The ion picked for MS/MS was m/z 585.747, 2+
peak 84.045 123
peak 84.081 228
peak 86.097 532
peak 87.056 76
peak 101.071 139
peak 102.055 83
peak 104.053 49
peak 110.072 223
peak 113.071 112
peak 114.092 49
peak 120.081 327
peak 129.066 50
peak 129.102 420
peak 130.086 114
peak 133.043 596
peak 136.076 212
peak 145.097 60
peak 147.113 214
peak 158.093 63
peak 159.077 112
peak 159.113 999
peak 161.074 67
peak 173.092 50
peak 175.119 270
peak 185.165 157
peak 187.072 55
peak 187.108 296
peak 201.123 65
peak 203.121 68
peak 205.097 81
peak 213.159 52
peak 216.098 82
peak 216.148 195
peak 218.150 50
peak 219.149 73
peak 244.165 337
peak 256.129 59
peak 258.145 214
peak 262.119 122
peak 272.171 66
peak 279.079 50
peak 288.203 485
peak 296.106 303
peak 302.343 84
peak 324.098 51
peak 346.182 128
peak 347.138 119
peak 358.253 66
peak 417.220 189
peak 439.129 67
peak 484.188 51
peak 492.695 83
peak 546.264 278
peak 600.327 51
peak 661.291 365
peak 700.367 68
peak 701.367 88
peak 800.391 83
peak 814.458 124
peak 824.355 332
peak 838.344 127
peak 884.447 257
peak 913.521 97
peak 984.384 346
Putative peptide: SVC(cam)YDEAGNR
Posterior probability: 99%
Mods: carbamidomethylation on C3; Bond coverage: 7 of 9; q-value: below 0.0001; Residues the ladder does not order: S1-V2, G8-N9
Fragment assignments:
84.045  E-H2O immonium
87.056  N immonium
102.055  E immonium
133.043  C(cam) immonium
136.076  Y immonium
158.093  y1-NH3
159.113  a2
175.119  y1
187.108  b2
346.182  y3
347.138  b3
417.220  y4
439.129  int. C(cam)YD
484.188  y8-NH3++
492.695  y8++
546.264  y5
661.291  y6
824.355  y7
984.384  y8

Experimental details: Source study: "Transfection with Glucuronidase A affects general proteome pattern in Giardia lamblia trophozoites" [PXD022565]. Taxonomy: Giardia duodenalis assemblage B. Recorded for this sample: strain: WBC6; material: trophozoites; genotype: wild type (untransfected); medium: modified TYI-S-33. Digest: trypsin. Instrument: Q Exactive HF, HCD.